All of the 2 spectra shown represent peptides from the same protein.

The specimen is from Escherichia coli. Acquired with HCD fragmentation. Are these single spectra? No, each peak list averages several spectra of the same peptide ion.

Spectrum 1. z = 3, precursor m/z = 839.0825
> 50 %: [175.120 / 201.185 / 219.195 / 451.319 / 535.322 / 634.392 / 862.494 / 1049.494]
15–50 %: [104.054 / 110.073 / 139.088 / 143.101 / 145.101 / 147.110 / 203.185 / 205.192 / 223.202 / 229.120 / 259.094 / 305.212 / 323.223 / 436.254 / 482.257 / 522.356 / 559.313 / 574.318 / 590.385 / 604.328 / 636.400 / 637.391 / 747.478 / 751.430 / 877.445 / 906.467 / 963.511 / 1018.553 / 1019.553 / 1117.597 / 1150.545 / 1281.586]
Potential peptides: {"(+304.21)-MVVLDADSVMTGDC(+57.02)LC(+57.02)GLVR": 0.99}
Assigned peaks: 634.392 b(3); 535.322 b(2); 175.120 y(1); 1049.494 y(9); 1117.597 b(8)-H2O; 1150.545 y(10); 436.254 b(1); 305.212 whole tag; 104.054 immonium M; 1281.586 y(11); 604.328 y(5); 747.478 b(4); 877.445 y(7)

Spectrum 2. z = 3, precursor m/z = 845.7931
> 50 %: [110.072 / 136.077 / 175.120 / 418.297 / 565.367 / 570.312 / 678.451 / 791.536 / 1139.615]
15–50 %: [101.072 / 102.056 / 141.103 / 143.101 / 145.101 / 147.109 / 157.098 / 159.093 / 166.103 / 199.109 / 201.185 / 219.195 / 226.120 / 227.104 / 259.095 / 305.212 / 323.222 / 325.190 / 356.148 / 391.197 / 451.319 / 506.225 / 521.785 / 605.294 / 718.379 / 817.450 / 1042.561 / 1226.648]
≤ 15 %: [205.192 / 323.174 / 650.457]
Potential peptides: {"(+304.21)-LFLIPEEYSPPQVLVDTDR": 0.99}
Assigned peaks: 678.451 b(3); 791.536 b(4); 136.077 immonium Y; 565.367 b(2); 418.297 b(1); 570.312 y(10) 2+; 1139.615 y(10); 175.120 y(1); 356.148 internal PEE; 227.104 internal PE; 1042.561 y(9); 391.197 y(3); 226.120 internal PQ; 305.212 whole tag; 259.095 internal EE; 199.109 internal PE-CO; 718.379 y(6); 817.450 y(7); 1226.648 y(11); 102.056 immonium E; 605.294 y(5); 506.225 y(4); 521.785 y(9) 2+; 101.072 immonium Q; 325.190 internal PQV; 323.174 internal PPQ; 650.457 a(3)

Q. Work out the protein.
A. Glucans biosynthesis glucosyltransferase H (mdoH, P62517).

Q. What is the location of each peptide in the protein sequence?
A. MVVLDADSVMTGDCLCGLVR (342-361), LFLIPEEYSPPQVLVDTDR (715-733).

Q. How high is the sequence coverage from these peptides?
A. Coverage: 39 of 847 residues, 5%.